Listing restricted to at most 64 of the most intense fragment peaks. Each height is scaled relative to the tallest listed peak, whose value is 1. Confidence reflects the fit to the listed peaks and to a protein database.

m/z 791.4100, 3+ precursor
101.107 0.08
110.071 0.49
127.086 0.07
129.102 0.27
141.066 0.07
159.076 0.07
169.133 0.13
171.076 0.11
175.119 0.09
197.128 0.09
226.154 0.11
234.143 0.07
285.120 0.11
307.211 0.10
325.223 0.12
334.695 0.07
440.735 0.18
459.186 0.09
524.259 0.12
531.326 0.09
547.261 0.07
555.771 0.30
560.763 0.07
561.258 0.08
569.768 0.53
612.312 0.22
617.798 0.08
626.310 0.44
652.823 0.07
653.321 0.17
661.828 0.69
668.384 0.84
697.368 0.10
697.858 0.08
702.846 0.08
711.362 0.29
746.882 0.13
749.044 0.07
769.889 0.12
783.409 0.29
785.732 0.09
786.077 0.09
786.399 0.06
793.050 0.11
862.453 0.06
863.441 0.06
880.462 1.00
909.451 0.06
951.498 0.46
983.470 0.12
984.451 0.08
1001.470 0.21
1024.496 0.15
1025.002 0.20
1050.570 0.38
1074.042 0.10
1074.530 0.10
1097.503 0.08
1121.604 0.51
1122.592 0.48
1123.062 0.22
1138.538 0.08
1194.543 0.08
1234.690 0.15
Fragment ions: 880.462 is y8, 668.384 is y6, 661.828 is b12++, 569.768 is b10++, 1121.604 is y11, 110.071 is imm(H), 951.498 is y9, 626.310 is b11++, 1050.570 is y10, 783.409 is y7, 711.362 is b13++, 1001.470 is b9, 1025.002 is y19++ iso1, 440.735 is y8++, 653.321 is b12-NH3++, 1234.690 is y12, 1024.496 is y19++, 169.133 is PV-CO internal, 746.882 is b14++, 325.223 is b3, 226.154 is b2, 307.211 is b3-H2O, 1074.042 is y20++, 175.119 is y1, 531.326 is y5, 197.128 is PV internal, 785.732 is p-NH3+++, 617.798 is b11-NH3++, 561.258 is b10-NH3++, 984.451 is b9-NH3, 1138.538 is b10, 702.846 is b13-NH3++, 101.107 is a1, 652.823 is b12-H2O++, 334.695 is y6++, 560.763 is b10-H2O++, 909.451 is y17++, 863.441 is y8-NH3, 862.453 is y8-H2O, 786.399 is b15-H2O++
Possible identities:
1) KPVTEAQSC[Carbamidomethyl]HLAVAPN[Deamidated]HAVVSR (99%)
Elemental formula: C101H166N32O32S; Monoisotopic mass: 2371.2067 Da; Precursor mass error: +0.6 ppm; Backbone bonds with an ion: 13 of 21; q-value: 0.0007; Measured neutral mass: 2371.208 Da

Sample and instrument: Protein digestion was performed with trypsin. Mass spectrometer used: Orbitrap Exploris 480.